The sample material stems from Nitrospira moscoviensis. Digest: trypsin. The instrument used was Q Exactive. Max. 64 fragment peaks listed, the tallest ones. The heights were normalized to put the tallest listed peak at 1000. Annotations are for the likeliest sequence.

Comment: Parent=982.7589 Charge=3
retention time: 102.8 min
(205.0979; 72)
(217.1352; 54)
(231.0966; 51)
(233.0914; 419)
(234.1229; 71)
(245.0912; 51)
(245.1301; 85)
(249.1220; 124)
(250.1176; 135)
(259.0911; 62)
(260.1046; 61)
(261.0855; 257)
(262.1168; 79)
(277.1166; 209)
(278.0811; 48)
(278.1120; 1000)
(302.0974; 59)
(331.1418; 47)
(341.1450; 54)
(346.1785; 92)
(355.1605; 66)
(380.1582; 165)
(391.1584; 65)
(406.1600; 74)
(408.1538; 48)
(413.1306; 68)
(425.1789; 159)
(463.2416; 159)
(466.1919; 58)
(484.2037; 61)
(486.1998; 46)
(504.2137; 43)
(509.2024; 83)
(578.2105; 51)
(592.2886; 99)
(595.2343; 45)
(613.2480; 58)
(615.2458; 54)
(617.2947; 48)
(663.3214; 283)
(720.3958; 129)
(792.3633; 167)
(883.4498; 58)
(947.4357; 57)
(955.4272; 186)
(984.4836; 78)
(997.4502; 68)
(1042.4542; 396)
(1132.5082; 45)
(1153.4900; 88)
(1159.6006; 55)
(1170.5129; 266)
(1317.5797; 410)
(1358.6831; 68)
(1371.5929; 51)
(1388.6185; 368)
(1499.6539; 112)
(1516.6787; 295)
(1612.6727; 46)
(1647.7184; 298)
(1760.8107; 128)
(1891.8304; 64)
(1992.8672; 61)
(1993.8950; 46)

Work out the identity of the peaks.
- 278.11: b2
- 1317.58: y10
- 1042.45: y8
- 1388.62: y11
- 1647.72: y13
- 1516.68: y12
- 663.32: y5
- 1170.51: y9
- 261.09: b2-NH3
- 277.12: int FE
- 955.43: y7
- 792.36: y6
- 425.18: b3
- 463.24: y3
- 250.12: a2
- 1760.81: y14
- 249.12: int FE-CO
- 1499.65: y12-NH3
- 592.29: y4
- 346.18: int TML
- 1153.49: y9-NH3
- 245.13: int ML
- 262.12: int NF
- 406.16: int FEE
- 234.12: int NF-CO
- 391.16: int NFE
- 1891.83: y15
- 259.09: int EE
- 260.10: b2-H2O
- 1992.87: y16
- 302.10: int EGD
- 217.14: int ML-CO
- 231.10: int EE-CO
- 1371.59: y11-NH3
- 408.15: b3-NH3
- 331.14: int MQA
- 1612.67: b14-NH3
- 1132.51: y19^2+

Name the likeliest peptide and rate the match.
YNFEEGDVTMLMQAFQSYEAEC[+57.0215]KR
Certainty: firm, 99%

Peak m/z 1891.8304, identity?
That peak, m/z 1891.8304, is y15: the last 15 residues (MLMQAFQSYEAECKR), charge 1+.